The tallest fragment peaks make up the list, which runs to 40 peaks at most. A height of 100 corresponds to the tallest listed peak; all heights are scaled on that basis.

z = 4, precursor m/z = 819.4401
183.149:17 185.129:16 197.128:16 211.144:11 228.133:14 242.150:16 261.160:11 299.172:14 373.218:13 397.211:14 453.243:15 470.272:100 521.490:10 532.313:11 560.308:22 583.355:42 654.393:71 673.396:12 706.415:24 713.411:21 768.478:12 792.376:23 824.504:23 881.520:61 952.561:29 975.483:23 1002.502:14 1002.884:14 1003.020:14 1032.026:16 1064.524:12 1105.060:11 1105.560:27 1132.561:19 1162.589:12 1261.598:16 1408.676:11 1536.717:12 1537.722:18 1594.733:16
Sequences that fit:
1. GPYGN[+0.9840]RFPIEEFEGKNLLFIAGGIALPPTR [moderate, 70%]
Peak identities:
mz,ion
183.149,int(PI-CO)
185.129,int(IA)
211.144,int(PI)
242.150,int(IAG)
261.160,int(LF)
299.172,int(IAGG)
373.218,y3
453.243,y4-NH3
470.272,y4
583.355,y5
654.393,y6
824.504,y8
881.520,y9
952.561,y10
975.483,b17(2+)
1032.026,b18(2+)
1105.560,b19(2+)
1132.561,b10
1261.598,b11
1408.676,b12
1537.722,b13
1594.733,b14

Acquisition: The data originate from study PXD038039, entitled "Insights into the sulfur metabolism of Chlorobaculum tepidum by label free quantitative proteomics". This sample is of Chlorobaculum tepidum TLS origin. Sample conditions: material: whole cell lysate; time: 40 hours post incubation. The sample was digested using trypsin. Spectra were acquired by HCD fragmentation.